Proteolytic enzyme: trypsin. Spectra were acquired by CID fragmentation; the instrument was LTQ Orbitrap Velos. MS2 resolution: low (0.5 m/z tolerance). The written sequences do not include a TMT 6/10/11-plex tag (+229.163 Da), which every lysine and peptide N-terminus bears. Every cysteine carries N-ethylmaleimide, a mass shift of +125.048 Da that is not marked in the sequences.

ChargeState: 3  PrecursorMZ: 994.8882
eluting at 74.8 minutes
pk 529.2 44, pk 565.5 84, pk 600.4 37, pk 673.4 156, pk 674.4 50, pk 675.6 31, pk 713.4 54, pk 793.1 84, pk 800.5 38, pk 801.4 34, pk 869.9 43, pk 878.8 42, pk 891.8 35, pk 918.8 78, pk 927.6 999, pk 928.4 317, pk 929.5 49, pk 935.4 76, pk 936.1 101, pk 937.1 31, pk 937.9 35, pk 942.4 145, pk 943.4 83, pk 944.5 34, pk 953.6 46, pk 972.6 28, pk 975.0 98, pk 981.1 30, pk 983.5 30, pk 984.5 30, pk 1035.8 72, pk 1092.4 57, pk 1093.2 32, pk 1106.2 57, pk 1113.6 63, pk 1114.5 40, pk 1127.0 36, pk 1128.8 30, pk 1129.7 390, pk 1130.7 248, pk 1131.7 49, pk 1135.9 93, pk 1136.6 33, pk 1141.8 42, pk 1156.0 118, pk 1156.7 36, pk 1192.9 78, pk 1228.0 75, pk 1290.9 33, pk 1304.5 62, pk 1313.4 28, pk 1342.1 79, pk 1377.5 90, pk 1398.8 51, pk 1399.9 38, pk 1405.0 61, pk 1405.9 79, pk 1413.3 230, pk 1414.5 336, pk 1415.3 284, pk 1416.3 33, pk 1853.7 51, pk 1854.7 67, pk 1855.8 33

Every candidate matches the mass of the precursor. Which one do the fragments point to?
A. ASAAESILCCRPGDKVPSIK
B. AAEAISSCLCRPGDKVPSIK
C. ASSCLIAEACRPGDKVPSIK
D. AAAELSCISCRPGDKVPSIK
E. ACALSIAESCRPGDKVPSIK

E, sequence ACALSIAESCRPGDKVPSIK.

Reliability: 99%
Interpreted peaks: {"529.2": "b2+", "565.5": "y6++", "600.4": "b3+", "673.4": "y4+", "674.4": "y4+ isotope", "713.4": "b4+", "793.1": "b11++", "800.5": "b5+", "927.6": "b14++", "984.5": "b7+", "1035.8": "y14++", "1092.4": "y15++", "1106.2": "b15++", "1113.6": "b8+", "1114.5": "b8+ isotope", "1129.7": "y6+", "1130.7": "y6+ isotope", "1135.9": "y16++", "1156.0": "b16++", "1398.8": "y9+", "1399.9": "y9+ isotope", "1853.7": "b14+", "1854.7": "b14+ isotope"}